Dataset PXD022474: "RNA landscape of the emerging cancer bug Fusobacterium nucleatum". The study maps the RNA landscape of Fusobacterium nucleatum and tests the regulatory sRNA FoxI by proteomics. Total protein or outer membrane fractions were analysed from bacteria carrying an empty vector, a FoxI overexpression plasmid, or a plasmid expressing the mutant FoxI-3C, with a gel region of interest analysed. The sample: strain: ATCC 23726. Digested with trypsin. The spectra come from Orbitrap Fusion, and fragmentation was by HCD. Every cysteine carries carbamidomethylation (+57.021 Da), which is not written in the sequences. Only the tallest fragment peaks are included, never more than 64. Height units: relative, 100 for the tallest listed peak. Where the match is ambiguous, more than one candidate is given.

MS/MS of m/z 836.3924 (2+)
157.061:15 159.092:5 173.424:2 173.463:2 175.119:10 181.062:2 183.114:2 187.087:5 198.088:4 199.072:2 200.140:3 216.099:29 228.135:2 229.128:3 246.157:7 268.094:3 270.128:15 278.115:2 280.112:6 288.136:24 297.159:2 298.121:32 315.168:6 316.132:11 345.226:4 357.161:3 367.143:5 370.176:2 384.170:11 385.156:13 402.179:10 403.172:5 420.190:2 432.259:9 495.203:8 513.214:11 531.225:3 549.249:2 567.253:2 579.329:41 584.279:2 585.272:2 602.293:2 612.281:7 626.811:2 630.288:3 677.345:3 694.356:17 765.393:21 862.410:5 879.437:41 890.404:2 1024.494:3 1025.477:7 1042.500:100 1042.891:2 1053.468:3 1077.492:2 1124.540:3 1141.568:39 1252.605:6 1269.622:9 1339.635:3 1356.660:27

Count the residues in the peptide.
14 residues in total.

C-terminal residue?
It is arginine (R).

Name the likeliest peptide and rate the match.
EWSQVYNADFSVAR [high, 99%]

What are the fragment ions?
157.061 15 unassigned
159.092 5 imm. W
173.424 2 unassigned
173.463 2 unassigned
175.119 10 y1
181.062 2 unassigned
183.114 2 unassigned
187.087 5 unassigned
198.088 4 int(SQ-H2O)
199.072 2 unassigned
200.140 3 int(QV-CO)
216.099 29 int(SQ)
228.135 2 int(QV)
229.128 3 y2-NH3
246.157 7 y2
268.094 3 unassigned
270.128 15 unassigned
278.115 2 int(YN)
280.112 6 unassigned
288.136 24 a2
297.159 2 int(SQV-H2O)
298.121 32 b2-H2O
315.168 6 int(SQV)
316.132 11 b2
345.226 4 y3
357.161 3 unassigned
367.143 5 unassigned
370.176 2 unassigned
384.170 11 int(WSQ-H2O)
385.156 13 b3-H2O
402.179 10 int(WSQ)
403.172 5 unassigned
420.190 2 unassigned
432.259 9 y4
495.203 8 unassigned
513.214 11 b4-H2O
531.225 3 b4
549.249 2 unassigned
567.253 2 unassigned
579.329 41 y5
584.279 2 unassigned
585.272 2 unassigned
602.293 2 a5
612.281 7 b5-H2O
626.811 2 unassigned
630.288 3 b5
677.345 3 unassigned
694.356 17 y6
765.393 21 y7
862.410 5 y8-NH3
879.437 41 y8
890.404 2 unassigned
1024.494 3 y9-H2O
1025.477 7 y9-NH3
1042.500 100 y9
1042.891 2 unassigned
1053.468 3 unassigned
1077.492 2 unassigned
1124.540 3 y10-NH3
1141.568 39 y10
1252.605 6 y11-NH3
1269.622 9 y11
1339.635 3 y12-NH3
1356.660 27 y12